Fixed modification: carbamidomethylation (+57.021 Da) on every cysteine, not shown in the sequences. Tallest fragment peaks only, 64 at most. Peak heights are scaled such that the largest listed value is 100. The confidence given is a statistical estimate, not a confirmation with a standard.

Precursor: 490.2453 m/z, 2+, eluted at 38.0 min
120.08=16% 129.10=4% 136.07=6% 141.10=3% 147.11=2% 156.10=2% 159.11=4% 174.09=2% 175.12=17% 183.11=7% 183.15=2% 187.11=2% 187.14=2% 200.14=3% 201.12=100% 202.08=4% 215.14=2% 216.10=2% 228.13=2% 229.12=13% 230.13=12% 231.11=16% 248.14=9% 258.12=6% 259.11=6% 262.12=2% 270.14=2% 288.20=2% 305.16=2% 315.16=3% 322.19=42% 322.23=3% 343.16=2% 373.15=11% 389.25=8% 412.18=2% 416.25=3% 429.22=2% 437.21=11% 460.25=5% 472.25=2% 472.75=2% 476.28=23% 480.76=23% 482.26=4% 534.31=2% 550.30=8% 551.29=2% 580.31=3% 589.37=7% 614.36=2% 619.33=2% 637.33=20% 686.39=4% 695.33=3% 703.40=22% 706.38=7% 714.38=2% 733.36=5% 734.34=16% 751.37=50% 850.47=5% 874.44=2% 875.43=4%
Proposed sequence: DLNSLDFR
Match probability: 0.99
Mods: none | Chemical formula: C42H66N12O15 | Calculated monoisotopic mass: 978.4771 Da | Intensity explained: 56% | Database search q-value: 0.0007 | From protein: L-aminoadipate-semialdehyde dehydrogenase-phosphopantetheinyl transferase (CELE_T04G9.4, Q22171) | Protein positions: 188-195 | Precursor neutral mass: 978.476 Da
Peak identities:
mz,ion
120.08,Imm-F
174.09,int(NS-CO)
175.12,y1
200.14,int(LN-CO)
201.12,a2
202.08,int(NS)
228.13,int(LN)
229.12,b2
305.16,y2-NH3
315.16,a3
322.19,y2
343.16,b3
412.18,b4-H2O
437.21,y3
550.30,y4
637.33,y5
733.36,y6-H2O
734.34,y6-NH3
751.37,y6

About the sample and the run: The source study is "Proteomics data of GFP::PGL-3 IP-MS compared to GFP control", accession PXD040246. The sample comes from Caenorhabditis elegans. Conditions of this sample: material: embryos; treatment: heat stress (26 °C); extract: GFP-Trap immunoprecipitation. The digest was prepared with trypsin. Precursors were fragmented using HCD; instrument: Orbitrap Exploris 480.